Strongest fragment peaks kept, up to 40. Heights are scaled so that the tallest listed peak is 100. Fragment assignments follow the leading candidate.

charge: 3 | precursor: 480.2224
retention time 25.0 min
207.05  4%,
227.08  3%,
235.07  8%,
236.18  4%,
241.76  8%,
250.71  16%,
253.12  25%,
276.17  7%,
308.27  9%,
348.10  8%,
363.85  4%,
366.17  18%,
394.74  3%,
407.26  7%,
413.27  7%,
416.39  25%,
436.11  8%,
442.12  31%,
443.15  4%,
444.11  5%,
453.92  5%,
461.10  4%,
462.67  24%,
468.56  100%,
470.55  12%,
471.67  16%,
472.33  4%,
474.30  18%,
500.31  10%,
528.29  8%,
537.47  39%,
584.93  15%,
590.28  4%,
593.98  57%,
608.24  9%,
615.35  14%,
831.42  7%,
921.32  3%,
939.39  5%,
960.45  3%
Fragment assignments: y(2)+ at 276.17, y(3)+ at 413.27, y(4)+ at 500.31, y(4)++ at 250.71, y(5)+ at 615.35, y(5)++ at 308.27, y(7)+ at 831.42, y(7)++ at 416.39, y(8)+ at 960.45, y(9)++ at 537.47, y(10)++ at 593.98, y(11)+++ at 442.12, b(2)+ at 253.12, b(3)+ at 366.17, b(5)+ at 608.24, b(8)+ at 939.39, b(8)++ at 470.55, y(6)-H2O++ at 363.85, y(7)-H2O++ at 407.26, y(8)-H2O++ at 471.67, y(9)-H2O++ at 528.29, y(10)-H2O++ at 584.93, b(2)-H2O+ at 235.07, b(5)-H2O+ at 590.28, b(6)++ or b(3)-H2O+ at 348.10, precursor-H2O+++ at 474.30
Possible sequences:
* DHLLESEDSHTR (confidence 99%)
Modified residues: none
Intensity explained: 68%
Cleavages seen: 9 of 11
Species: Mus musculus
Neutral mass: 1437.645 Da
Order taken from the database: S6-E7, T11-R12

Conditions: Organism: Mus musculus. Recorded for this sample: strain: TtT/GF; material: cultured cells; silac mix: vehicle (light) and SB431542 TGFβ receptor I inhibitor (heavy); fraction: fraction 4. Digestion: trypsin. Instrument | LTQ Orbitrap. Low-resolution MS/MS; allow 0.5 m/z on fragment masses.